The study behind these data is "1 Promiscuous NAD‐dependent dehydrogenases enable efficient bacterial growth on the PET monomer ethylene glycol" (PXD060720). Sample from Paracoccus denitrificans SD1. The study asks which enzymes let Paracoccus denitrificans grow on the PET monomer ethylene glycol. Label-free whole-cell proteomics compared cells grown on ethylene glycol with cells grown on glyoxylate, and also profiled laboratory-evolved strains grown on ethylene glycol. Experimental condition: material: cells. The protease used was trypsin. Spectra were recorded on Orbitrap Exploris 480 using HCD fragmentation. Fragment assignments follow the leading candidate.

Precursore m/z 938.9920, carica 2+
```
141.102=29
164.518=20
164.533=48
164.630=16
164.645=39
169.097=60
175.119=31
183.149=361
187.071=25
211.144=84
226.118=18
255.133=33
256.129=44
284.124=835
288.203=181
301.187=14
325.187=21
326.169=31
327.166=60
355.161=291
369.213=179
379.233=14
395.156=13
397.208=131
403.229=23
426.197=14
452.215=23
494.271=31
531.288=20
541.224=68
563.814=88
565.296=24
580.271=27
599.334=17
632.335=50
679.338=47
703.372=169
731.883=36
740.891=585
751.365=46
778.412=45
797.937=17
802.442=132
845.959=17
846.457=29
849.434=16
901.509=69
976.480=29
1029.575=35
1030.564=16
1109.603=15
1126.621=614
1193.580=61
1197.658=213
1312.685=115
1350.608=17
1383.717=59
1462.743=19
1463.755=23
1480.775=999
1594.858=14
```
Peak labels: 175.119 [y1+] | 288.203 [y2+] | 403.229 [y3+] | 531.288 [y4+] | 632.335 [y5+] | 703.372 [y6+] | 802.442 [y7+] | 901.509 [y8+] | 1029.575 [y9+] | 1126.621 [y10+] | 563.814 [y10++] | 1197.658 [y11+] | 599.334 [y11++] | 1312.685 [y12+] | 1383.717 [y13+] | 1480.775 [y14+] | 740.891 [y14++] | 845.959 [y16++] | 187.071 [b2+] | 284.124 [b3+] | 397.208 [b4+] | 565.296 [b6+] | 751.365 [b8+] | 976.480 [b10+] | 1109.603 [y10-NH3+] | 1463.755 [y14-NH3+] | 731.883 [y14-H2O++] | 256.129 [a3+] | 369.213 [a4+] | 141.102 [int PA-CO] | 169.097 [int PA] | 183.149 [int PI-CO] | 211.144 [int PI] | 226.118 [int PQ] | 325.187 [int PQV] | 326.169 [int DPI] | 355.161 [int PADA] | 379.233 [int PIPA] | 452.215 [int PADAP] | 580.271 [int PADAPQ] | 846.457 [y16++ M+1]
Plausible peptides: {"ADPIPADAPQVVATQDLR": "99%"}
Modified residues: none
Chemical formula: C81H133N23O28
Error: +0.2 ppm
Intensity explained: 90%
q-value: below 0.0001
Protein: ABC transporter related protein (Pden_1804, A1B307)
Protein positions: 262-279
Protein's organism: Paracoccus denitrificans
Stretches of unproven order: A1-D2